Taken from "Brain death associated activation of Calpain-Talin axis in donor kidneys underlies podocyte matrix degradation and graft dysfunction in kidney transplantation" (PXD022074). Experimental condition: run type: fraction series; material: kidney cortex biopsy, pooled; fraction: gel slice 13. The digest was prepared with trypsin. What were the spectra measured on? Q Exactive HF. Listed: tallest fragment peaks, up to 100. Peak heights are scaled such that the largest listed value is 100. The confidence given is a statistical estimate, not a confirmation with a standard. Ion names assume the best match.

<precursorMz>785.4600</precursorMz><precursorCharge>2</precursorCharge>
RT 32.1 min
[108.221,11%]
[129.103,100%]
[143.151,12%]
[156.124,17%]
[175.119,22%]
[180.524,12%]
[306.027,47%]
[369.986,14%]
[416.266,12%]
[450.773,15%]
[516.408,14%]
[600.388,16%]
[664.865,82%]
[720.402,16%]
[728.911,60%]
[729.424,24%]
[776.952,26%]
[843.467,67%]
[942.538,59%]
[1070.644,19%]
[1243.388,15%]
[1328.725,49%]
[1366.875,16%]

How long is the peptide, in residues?
A total of 14 residues.

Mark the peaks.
{"175.12": "y1 +R", "416.27": "y3 +LQ", "600.39": "y5 +AL", "729.42": "y6 +E", "843.47": "y7 +N", "942.54": "y8 +V", "1070.64": "y9 +K", "1328.73": "y12 +GSN", "664.87": "y12(2+)", "728.91": "y13(2+) +K", "720.40": "y13-NH3(2+)", "776.95": "prec-NH3(2+)"}

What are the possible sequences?
  LKGSNKVNEALLQR - 99%